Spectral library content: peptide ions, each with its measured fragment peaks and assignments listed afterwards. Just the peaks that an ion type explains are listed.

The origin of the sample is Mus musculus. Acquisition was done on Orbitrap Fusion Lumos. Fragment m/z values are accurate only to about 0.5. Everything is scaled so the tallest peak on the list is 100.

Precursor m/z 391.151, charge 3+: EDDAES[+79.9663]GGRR
514.31=10 (y_5-H3PO4)
415.36=71 (y_8-H3PO4 2+)
322.28=90 (y_6-H3PO4 2+)
313.33=100 (y_2-H2O)
257.76=77 (y_5-H3PO4 2+)
227.12=40 (b_2-H2O)
223.23=26 (y_4 2+)
217.08=14 (a_2)
175.15=52 (y_1)
Est. probability: 0.99